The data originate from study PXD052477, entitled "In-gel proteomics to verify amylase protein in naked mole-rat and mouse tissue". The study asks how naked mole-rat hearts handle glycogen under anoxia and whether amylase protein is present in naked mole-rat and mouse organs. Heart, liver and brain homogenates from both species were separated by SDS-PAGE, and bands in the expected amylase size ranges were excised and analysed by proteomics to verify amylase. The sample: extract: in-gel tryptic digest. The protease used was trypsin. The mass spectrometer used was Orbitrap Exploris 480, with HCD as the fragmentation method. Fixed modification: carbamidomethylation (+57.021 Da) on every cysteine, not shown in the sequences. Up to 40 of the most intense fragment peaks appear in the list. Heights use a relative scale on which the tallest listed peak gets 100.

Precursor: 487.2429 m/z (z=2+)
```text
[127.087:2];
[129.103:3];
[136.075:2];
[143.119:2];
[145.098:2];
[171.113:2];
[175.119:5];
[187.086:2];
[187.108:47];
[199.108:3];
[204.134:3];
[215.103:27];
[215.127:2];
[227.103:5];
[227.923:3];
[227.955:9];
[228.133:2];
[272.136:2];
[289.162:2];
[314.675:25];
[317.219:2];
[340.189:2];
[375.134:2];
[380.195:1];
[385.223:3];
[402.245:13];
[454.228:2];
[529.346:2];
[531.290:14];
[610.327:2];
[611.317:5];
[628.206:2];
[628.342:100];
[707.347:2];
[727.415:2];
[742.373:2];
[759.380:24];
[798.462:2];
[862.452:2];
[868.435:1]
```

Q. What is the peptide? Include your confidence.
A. DVMPEINR, 99%

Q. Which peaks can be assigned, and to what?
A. y(1) at 175.119, y(2) at 289.162, y(3) at 402.245, y(4) at 531.290, y(5) at 628.342, y(5)^2 at 314.675, y(6) at 759.380, y(6)^2 at 380.195, b(2) at 215.103, y(2)-17 at 272.136, y(3)-17 at 385.223, y(5)-18 at 610.327, y(5)-17 at 611.317, a(2) at 187.108, internal PE-28 at 199.108, internal PE at 227.103, internal IN at 228.133, internal PEI at 340.189, internal PEIN at 454.228

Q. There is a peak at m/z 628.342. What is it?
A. m/z: 628.342 | Ion: y(5) | Description: the last 5 residues (PEINR), charge 1+

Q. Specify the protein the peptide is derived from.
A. Glucose-6-phosphate isomerase (Gpi, A0AAX6RH59, Heterocephalus glaber), residues 117 to 124 (shared; other genes: 1).

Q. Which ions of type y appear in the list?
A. y1, y2, y3, y4, y5 and y6.

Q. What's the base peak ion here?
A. Peak m/z 628.342 -> y(5): the last 5 residues (PEINR), charge 1+.